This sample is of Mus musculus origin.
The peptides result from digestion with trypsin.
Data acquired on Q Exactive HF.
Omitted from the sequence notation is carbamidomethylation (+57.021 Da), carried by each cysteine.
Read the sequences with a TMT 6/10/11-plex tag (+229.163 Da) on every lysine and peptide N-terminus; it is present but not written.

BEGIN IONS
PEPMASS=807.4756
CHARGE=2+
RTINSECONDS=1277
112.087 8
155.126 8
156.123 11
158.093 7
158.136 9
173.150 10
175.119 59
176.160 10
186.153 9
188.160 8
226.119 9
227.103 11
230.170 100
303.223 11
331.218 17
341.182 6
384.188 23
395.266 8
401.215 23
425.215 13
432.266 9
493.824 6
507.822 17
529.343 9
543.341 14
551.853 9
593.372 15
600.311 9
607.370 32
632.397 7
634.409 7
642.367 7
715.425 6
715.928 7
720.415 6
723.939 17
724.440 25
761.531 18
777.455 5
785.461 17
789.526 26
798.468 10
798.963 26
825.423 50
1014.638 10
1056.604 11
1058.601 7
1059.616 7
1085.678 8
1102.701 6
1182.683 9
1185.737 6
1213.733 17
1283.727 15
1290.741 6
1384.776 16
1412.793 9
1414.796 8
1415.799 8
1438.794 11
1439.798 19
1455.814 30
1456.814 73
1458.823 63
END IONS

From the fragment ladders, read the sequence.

Precursor: m/z 807.4756; charge: 2+; neutral mass: 1612.937 Da.

y series, reading in from the C-terminus, initial value water plus a proton (19.018):
y1 175.119: +156.101 = R
y3 401.215: +226.096 = a gap (could be E + P, in either order)
y5 600.311: +199.096 = a gap (could be A + Q, in either order)
y7 825.423: +225.112 = a gap (could be P + Q, in either order)
y8 1182.683: +357.260 = K(+229.16)
y9 1283.727: +101.044 = T
What remains between the final y ion and the whole peptide (MH+)? 330.22 = T with the terminal +229.16

b-ion series, N-terminus onward, starting at 1.007 (a proton):
b1 331.218: +330.211 = T with the terminal +229.16
b2 432.266: +101.048 = T
b3 789.526: +357.260 = K(+229.16)
b5 1014.638: +225.112 = a gap (could be P + Q, in either order)
b6 1085.678: +71.040 = A
b7 1213.733: +128.055 = Q
Remaining mass between the last b ion and MH+ - H2O: 382.20 = an unread stretch

Result: TTK{225.112}AQ{226.096}R, incomplete where a mass is shown.

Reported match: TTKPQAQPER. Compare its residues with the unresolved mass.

225.112: PQ, 225.111 by calculation
226.096: PE, 226.095 by calculation
Its calculated mass is 1612.930 Da, and the precursor gives 1612.937.

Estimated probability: 0.99
Annotated peaks: 112.087 is immonium R-NH3, 158.093 is y1-NH3+, 175.119 is y1+, 226.119 is int PQ, 227.103 is int PE, 230.170 is whole tag, 303.223 is a1+, 331.218 is b1+, 384.188 is y3-NH3+, 401.215 is y3+, 425.215 is int PQAQ, 432.266 is b2+, 507.822 is b5++, 543.341 is b6++, 600.311 is y5+, 607.370 is b7++, 642.367 is y9++, 720.415 is b9++, 761.531 is a3+, 789.526 is b3+, 798.468 is precursor-H2O++, 798.963 is precursor-NH3++, 825.423 is y7+, 1014.638 is b5+, 1085.678 is b6+, 1182.683 is y8+, 1185.737 is a7+, 1213.733 is b7+, 1283.727 is y9+